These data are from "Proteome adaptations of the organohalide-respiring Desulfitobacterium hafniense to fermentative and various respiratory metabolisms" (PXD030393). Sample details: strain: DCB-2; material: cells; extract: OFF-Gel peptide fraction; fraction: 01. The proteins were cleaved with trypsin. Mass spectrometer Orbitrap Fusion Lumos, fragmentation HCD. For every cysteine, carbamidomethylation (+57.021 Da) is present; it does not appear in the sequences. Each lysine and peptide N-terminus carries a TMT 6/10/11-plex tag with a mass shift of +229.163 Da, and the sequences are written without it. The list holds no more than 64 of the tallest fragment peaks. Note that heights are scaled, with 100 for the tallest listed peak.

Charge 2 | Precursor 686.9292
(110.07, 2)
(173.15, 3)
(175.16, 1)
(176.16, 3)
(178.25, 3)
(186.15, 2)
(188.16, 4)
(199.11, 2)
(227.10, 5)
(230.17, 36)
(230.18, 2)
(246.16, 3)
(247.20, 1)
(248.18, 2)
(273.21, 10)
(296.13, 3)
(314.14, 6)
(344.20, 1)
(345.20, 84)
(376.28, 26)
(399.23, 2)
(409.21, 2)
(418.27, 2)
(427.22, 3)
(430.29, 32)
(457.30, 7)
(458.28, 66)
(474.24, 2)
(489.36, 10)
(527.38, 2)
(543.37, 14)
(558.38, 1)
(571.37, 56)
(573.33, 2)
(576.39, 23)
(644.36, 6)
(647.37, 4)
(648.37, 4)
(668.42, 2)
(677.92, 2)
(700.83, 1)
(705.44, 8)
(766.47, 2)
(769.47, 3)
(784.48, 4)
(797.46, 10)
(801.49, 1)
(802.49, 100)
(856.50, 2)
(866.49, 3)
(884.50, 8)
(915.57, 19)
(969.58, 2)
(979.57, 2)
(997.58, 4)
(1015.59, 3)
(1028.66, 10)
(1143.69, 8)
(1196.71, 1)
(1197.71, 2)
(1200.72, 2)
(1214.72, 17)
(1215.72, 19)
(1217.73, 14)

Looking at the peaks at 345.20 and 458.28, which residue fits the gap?
It works out to 113.08, which fits leucine or isoleucine (L/I) (residue mass 113.08).

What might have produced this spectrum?
DILPESLK (0.99)

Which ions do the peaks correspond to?
199.11 -> internal-PE-CO | 227.10 -> internal-PE | 230.17 -> intact tag | 296.13 -> internal-PES-H2O | 314.14 -> internal-PES | 345.20 -> b1 | 376.28 -> y1 | 427.22 -> internal-LPES | 430.29 -> a2 | 458.28 -> b2 | 489.36 -> y2 | 543.37 -> a3 | 558.38 -> y3-H2O | 571.37 -> b3 | 576.39 -> y3 | 668.42 -> b4 | 677.92 -> parent-H2O²⁺ | 705.44 -> y4 | 769.47 -> a5 | 784.48 -> y5-H2O | 797.46 -> b5 | 802.49 -> y5 | 856.50 -> a6 | 866.49 -> b6-H2O | 884.50 -> b6 | 915.57 -> y6 | 969.58 -> a7 | 979.57 -> b7-H2O | 997.58 -> b7 | 1028.66 -> y7

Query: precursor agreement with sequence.
The m/z should be 686.9262 in theory, so the error is +4.3 ppm.

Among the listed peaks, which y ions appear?
y1, y2, y3, y4, y5, y6 and y7.

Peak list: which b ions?
b1, b2, b3, b4, b5, b6 and b7.

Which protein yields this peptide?
uroporphyrinogen-III C-methyltransferase (Dhaf_3353, B8G2M1), residues 394 to 401.